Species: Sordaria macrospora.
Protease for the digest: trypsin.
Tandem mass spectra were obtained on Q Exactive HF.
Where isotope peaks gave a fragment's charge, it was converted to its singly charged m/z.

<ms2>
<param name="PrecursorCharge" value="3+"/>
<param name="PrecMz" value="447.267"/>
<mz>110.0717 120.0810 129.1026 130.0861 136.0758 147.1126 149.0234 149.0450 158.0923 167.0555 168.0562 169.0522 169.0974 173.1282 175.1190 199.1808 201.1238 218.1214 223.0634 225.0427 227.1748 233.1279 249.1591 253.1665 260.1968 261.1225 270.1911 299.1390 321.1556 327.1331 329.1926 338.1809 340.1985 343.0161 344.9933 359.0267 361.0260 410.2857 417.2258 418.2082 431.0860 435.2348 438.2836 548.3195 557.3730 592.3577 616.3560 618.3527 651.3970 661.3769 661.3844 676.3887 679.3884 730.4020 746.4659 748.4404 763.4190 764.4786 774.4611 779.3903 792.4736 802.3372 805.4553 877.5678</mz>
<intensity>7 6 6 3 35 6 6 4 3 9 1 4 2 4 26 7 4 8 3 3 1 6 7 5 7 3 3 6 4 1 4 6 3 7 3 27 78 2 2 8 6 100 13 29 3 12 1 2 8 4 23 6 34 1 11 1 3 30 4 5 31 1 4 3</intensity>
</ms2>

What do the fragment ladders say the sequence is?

Given a precursor m/z of 447.267 and a charge of 3+, the neutral mass equals 1338.779 Da.

y series (read from the C-terminus; start 19.018, water plus a proton):
y1 175.1190: +156.1012 = R
y2 338.1809: +163.0619 = Y
y3 435.2348: +97.0539 = P
y4 548.3195: +113.0847 = L/I
y6 748.4404: +200.1209 = a mass that would fit L/I + S, or T + V
y7 805.4553: +57.0149 = G
Mass difference, last y ion to MH+: 534.33 = a gap of unknown composition

b ladder as read from the N-terminus, with a proton (1.007) as the base:
b2 270.1911: +269.1838 = a mass that would fit L/I + R
b4 438.2836: +168.0925 = a mass that would fit A + P
b6 592.3577: +154.0741 = a mass that would fit G + P
b7 679.3884: +87.0307 = S
b8 792.4736: +113.0852 = L/I

Between the cleavages of b 438.2836 and y 805.4553, by the precursor mass: 97.05 = P

From these steps alone: (269.1838 Da)(168.0925 Da)PGSLLPYR. Read L as L or I.

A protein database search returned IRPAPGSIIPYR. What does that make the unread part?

The gap of 269.1838 is IR, calculated 269.185.
The gap of 168.0925 is PA, calculated 168.090.
The peptide's calculated mass is 1338.777 Da.

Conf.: confident
Marked peaks: 435.2348 -> y3; 136.0758 -> immonium Y; 679.3884 -> b7; 792.4736 -> b8; 764.4786 -> a8; 548.3195 -> y4; 175.1190 -> y1; 438.2836 -> b4; 592.3577 -> b6; 218.1214 -> y3 2+; 651.3970 -> a7; 418.2082 -> y3-NH3; 199.1808 -> int(II-CO); 338.1809 -> y2; 233.1279 -> int(PY-CO); 253.1665 -> b2-NH3; 661.3769 -> b7-H2O; 173.1282 -> int(SI-CO); 805.4553 -> y7; 201.1238 -> int(SI); 321.1556 -> y2-NH3; 774.4611 -> b8-H2O; 158.0923 -> y1-NH3; 340.1985 -> b7 2+; 261.1225 -> int(PY); 270.1911 -> b2; 169.0974 -> int(PA); 417.2258 -> y3-H2O; 410.2857 -> a4; 748.4404 -> y6; 227.1748 -> int(II)